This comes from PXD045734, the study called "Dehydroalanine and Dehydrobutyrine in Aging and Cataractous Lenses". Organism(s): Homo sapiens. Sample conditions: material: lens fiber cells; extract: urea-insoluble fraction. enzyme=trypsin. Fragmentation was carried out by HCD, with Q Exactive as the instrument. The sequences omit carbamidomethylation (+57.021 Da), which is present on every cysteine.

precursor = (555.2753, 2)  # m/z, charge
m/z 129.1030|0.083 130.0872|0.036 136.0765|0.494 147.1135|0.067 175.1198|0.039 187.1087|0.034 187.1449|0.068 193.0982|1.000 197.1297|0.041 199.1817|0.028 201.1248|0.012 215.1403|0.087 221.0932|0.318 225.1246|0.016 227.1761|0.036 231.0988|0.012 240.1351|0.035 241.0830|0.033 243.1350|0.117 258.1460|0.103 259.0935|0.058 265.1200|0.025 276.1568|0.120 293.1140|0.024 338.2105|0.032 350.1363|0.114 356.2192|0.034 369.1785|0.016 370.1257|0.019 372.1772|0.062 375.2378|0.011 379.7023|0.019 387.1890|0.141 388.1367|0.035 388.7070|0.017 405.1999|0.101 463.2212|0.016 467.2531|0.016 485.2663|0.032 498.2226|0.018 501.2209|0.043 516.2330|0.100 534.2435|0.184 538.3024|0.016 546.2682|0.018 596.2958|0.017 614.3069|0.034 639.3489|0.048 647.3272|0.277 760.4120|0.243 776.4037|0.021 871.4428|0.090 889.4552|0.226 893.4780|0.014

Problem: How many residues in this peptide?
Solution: The peptide is 9 residues long.

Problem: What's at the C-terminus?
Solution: Lysine [K].

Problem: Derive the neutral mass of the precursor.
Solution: (m/z − 1.00728) × 2 = 1108.536 Da.

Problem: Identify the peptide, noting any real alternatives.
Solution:
* GYQ(deam)LLEEEK - secure, 99%

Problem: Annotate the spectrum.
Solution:
| m/z | ion |
|---|---|
| 147.1135 | y1 |
| 276.1568 | y2 |
| 405.1999 | y3 |
| 534.2435 | y4 |
| 647.3272 | y5 |
| 760.4120 | y6 |
| 889.4552 | y7 |
| 221.0932 | b2 |
| 350.1363 | b3 |
| 463.2212 | b4 |
| 129.1030 | y1-H2O |
| 130.0872 | y1-NH3 |
| 258.1460 | y2-H2O |
| 387.1890 | y3-H2O |
| 516.2330 | y4-H2O |
| 871.4428 | y7-H2O |
| 193.0982 | a2 |
| 546.2682 | precursor-H2O²⁺ |
| 199.1817 | int LL-CO |
| 215.1403 | int Q(deam)L-CO |
| 227.1761 | int LL |
| 231.0988 | int EE-CO |
| 241.0830 | int EE-H2O |
| 243.1350 | int Q(deam)L |
| 259.0935 | int EE |
| 265.1200 | int YQ(deam)-CO |
| 293.1140 | int YQ(deam) |
| 356.2192 | int Q(deam)LL |
| 370.1257 | int EEE-H2O |
| 372.1772 | int LEE |
| 388.1367 | int EEE |
| 485.2663 | int Q(deam)LLE |
| 501.2209 | int LEEE |
| 136.0765 | Y immonium |

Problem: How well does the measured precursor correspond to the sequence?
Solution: That is an error of +6.5 ppm, since the calculated m/z is 555.2717.

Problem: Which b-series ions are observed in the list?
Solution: b2, b3 and b4.